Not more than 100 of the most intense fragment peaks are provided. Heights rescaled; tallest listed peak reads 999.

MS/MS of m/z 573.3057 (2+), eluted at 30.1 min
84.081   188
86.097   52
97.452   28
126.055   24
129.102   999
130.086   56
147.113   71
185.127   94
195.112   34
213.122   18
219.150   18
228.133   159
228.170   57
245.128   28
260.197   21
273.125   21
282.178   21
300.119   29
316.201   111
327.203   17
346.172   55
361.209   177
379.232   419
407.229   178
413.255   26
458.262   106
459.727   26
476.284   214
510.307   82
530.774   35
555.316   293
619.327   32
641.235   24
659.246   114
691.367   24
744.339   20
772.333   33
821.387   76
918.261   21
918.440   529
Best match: VKPSDTEEIK
Conf.: 0.99
Molecular formula: C49H84N12O19
Theoretical neutral mass: 1144.5976 Da
Precursor mass error: -0.6 ppm
Explained intensity: 50%
Bonds covered: 5 of 9
Measured neutral mass: 1144.597 Da
Stretches of unproven order: V1-K2, S4-D5, T6-E8
Assigned peaks: y1 at 147.113; y2 at 260.197; y5 at 619.327; y7 at 821.387; y8 at 918.440; y8²⁺ at 459.727; b2 at 228.170; y1-H2O at 129.102; y1-NH3 at 130.086; int(PSD) at 300.119; int(PSDTEE) at 659.246; immonium K-NH3 at 84.081; immonium L/I at 86.097

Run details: Enzyme used for proteolysis: trypsin. Instrument: Q Exactive Plus.